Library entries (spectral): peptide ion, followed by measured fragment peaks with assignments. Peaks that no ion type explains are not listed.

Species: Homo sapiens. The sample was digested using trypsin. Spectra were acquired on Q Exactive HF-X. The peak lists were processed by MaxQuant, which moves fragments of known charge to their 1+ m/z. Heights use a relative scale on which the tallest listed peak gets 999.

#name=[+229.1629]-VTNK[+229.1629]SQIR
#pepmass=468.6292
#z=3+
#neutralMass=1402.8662
# Ion m/z	rel_int	ion
101.071	53	imm Q
112.087	98	imm R-NH3
158.093	101	y1-NH3
175.120	535	y1
230.171	915	tag ion
301.245	70	a1
329.240	84	b1
873.595	63	a4
901.590	176	b4
960.626	52	a5
970.611	48	b5-H2O
988.623	137	b5
1075.645	137	y7
1088.685	139	a6
1116.681	222	b6
1403.877	999	precursor
Match probability: 0.99

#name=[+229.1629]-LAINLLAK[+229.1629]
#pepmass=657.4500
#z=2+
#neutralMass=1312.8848
# Ion m/z	rel_int	ion
228.135	46	int IN
230.171	999	tag ion
299.172	66	int AIN
315.260	229	a1
343.255	400	b1
376.277	354	y1
386.297	70	a2
414.292	432	b2
447.314	263	y2
499.381	45	a3
527.377	171	b3
560.398	179	y3
641.421	282	b4
673.483	90	y4
726.510	55	a5
754.505	197	b5
787.526	160	y5
867.589	117	b6
900.612	88	y6
938.626	55	b7
971.649	116	y7
1313.895	709	precursor
Match probability: 0.99

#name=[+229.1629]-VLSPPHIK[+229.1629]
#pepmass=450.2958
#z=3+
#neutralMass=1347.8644
# Ion m/z	rel_int	ion
110.072	411	imm H
230.171	999	tag ion
301.245	75	a1
329.240	191	b1
376.277	595	y1
442.324	272	b2
489.361	492	y2
511.346	406	b3-H2O
529.356	965	b3
626.420	326	y3
820.529	89	y5
Match probability: 0.99

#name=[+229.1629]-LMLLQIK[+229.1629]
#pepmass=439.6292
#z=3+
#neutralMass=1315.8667
# Ion m/z	rel_int	ion
101.071	150	imm Q
104.053	39	imm M
214.156	28	int LQ-CO
230.171	332	tag ion
242.150	24	int LQ
315.260	119	a1
343.255	474	b1
359.251	18	y1-NH3
376.277	820	y1
446.301	105	a2
474.296	999	b2
489.361	488	y2
559.385	182	a3
587.380	883	b3
599.409	104	y3-H2O
600.393	230	y3-NH3
617.420	127	y3
672.470	27	a4
700.465	164	b4
828.524	40	b5
Match probability: 0.99

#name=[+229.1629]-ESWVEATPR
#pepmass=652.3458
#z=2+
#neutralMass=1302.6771
# Ion m/z	rel_int	ion
102.055	111	imm E
112.087	91	imm R-NH3
158.093	116	y1-NH3
175.120	365	y1
230.171	999	tag ion
255.146	433	y2-NH3
272.173	215	y2
274.119	55	int SW
331.219	163	a1
359.214	224	b1
426.248	51	y4-H2O
444.258	186	y4
446.246	151	b2
604.331	99	a3
632.326	277	b3
731.395	201	b4
860.438	290	b5
931.476	117	b6
945.482	135	y8
1303.687	677	precursor
Match probability: 0.99